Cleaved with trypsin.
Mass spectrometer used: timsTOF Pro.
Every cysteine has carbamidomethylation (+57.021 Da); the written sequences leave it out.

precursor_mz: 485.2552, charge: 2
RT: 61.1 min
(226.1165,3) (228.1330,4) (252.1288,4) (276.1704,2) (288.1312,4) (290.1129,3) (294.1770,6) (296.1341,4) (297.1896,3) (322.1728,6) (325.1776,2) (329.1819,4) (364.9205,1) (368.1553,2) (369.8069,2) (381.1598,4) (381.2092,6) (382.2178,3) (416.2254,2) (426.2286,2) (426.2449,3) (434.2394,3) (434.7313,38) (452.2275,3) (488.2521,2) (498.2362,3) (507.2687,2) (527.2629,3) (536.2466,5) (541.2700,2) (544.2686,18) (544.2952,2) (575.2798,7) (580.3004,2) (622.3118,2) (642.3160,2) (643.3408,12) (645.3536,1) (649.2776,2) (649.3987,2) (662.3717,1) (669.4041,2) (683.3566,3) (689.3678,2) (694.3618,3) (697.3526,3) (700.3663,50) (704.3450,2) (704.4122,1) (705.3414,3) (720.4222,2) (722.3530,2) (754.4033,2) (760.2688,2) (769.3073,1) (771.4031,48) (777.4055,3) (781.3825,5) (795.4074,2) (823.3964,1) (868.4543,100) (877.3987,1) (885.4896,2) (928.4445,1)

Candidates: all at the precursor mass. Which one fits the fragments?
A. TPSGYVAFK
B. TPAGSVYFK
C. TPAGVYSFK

Choice C, TPAGVYSFK.

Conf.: 0.99
Annotation: {"int PAG": 226.1165, "int AGV": 228.1330, "b3-H2O": 252.1288, "y2-H2O": 276.1704, "y2": 294.1770, "y5++": 322.1728, "y3": 381.2092, "b5": 426.2286, "y8++": 434.7313, "y4": 544.2686, "int PAGVYS": 575.2798, "y5": 643.3408, "y6": 700.3663, "y7": 771.4031, "b8": 823.3964, "y8": 868.4543}